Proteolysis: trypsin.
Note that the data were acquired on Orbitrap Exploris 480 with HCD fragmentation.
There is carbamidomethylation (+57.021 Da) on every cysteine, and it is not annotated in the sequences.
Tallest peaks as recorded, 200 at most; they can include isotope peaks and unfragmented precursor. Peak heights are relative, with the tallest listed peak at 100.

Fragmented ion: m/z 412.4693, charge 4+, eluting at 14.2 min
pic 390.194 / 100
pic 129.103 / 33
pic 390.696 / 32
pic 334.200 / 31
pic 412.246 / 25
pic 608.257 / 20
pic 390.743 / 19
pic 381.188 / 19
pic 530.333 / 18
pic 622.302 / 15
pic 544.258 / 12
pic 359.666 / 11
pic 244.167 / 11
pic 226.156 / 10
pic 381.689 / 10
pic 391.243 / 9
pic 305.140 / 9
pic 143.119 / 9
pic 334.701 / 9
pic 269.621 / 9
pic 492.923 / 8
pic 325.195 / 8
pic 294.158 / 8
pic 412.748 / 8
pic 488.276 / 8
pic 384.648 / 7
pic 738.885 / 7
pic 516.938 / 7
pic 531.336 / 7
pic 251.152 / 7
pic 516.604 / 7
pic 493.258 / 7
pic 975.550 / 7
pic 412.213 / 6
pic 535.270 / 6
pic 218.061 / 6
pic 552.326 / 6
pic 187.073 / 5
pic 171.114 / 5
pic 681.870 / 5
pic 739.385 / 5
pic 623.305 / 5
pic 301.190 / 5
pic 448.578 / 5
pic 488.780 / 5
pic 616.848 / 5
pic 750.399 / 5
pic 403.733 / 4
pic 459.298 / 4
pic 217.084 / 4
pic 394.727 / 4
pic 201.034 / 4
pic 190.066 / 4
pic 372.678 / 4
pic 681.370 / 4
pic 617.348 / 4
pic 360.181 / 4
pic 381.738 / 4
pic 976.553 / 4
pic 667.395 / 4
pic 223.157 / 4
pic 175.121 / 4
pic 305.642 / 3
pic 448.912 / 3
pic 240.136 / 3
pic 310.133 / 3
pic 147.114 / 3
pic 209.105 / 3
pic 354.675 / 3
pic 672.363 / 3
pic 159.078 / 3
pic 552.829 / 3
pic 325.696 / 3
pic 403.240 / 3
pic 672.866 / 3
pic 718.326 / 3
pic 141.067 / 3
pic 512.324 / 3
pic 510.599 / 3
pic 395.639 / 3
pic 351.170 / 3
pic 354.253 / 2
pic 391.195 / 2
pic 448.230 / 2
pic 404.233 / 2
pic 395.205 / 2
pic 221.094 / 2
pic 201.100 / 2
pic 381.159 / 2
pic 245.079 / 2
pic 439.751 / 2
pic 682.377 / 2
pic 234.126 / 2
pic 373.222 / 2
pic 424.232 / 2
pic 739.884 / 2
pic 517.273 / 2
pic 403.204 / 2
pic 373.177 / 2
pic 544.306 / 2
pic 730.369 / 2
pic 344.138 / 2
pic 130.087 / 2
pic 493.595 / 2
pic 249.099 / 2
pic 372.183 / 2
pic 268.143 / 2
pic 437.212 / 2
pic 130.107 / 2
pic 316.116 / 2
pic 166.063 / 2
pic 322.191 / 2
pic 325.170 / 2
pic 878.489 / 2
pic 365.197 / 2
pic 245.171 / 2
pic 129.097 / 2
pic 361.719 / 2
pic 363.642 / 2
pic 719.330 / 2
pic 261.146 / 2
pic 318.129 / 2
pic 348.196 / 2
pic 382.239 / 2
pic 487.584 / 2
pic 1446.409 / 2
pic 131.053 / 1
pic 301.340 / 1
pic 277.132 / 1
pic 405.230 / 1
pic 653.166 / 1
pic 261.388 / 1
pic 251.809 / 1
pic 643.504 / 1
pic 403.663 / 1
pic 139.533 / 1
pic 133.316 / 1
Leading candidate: VADEEKPKKSSLCR (confident)
Modifications: only the fixed ones | Elemental formula: C68H119N21O24S | Precursor neutral mass: 1645.848 Da | Order taken from the database: S11-C13
What each peak is: 622.302 y5+, 143.119 a2+, 492.923 y12+++, 488.276 y8++, 738.885 y12++, 516.938 y13+++ isotope, 516.604 y13+++, 493.258 y12+++ isotope, 975.550 y8+, 535.270 y4+, 552.326 y9++, 171.114 b2+, 681.870 y11++ isotope, 739.385 y12++ isotope, 623.305 y5+ isotope, 488.780 y8++ isotope, 616.848 y10++, 750.399 y6+, 681.370 y11++, 617.348 y10++ isotope, 976.553 y8+ isotope, 175.121 y1+, 672.363 y11-H2O++, 552.829 y9++ isotope, 672.866 y11-H2O++ isotope, 439.751 y7++, 682.377 y11++ 2nd isotope, 739.884 y12++ 2nd isotope, 517.273 y13+++ 2nd isotope, 730.369 y12-NH3++, 493.595 y12+++ 2nd isotope, 878.489 y7+, 318.129 y2-NH3+